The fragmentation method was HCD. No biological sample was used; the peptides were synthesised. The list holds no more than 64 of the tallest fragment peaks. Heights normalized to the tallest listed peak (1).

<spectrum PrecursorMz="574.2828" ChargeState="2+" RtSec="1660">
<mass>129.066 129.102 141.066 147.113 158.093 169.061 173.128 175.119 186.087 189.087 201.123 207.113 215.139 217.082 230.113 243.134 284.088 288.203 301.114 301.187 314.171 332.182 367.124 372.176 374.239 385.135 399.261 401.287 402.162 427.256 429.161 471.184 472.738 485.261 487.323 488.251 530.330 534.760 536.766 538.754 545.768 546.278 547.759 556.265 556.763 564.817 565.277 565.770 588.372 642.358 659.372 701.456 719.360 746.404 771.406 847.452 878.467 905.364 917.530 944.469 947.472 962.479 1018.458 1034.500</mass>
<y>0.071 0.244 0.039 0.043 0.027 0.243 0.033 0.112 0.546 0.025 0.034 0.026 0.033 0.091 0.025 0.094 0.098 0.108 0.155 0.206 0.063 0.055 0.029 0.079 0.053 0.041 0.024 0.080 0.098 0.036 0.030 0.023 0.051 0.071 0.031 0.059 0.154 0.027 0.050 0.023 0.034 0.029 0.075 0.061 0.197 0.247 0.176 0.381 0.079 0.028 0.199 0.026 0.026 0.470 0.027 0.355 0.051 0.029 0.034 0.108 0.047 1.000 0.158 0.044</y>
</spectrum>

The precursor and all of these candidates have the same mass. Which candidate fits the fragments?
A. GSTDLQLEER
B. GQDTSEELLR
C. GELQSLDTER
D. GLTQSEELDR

The answer is B. Matching b and y ions: 3 for A, 12 for B, 2 for C and 2 for D.

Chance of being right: 99%
Peak identities: 158.093 (a2+); 169.061 (b2-NH3+); 175.119 (y1+); 186.087 (b2+); 189.087 (int(TS)); 215.139 (int(EL-CO)); 217.082 (int(DT)); 243.134 (int(EL)); 284.088 (b3-NH3+); 288.203 (y2+); 301.114 (b3+); 372.176 (int(EEL)); 385.135 (b4-NH3+); 401.287 (y3+); 402.162 (b4+); 471.184 (b5-H2O+); 472.738 (y8-H2O++); 485.261 (int(EELL)); 530.330 (y4+); 536.766 (y9-H2O++); 545.768 (y9++); 565.277 (prec-H2O++); 565.770 (prec-NH3++); 659.372 (y5+); 746.404 (y6+); 847.452 (y7+); 944.469 (y8-H2O+); 962.479 (y8+)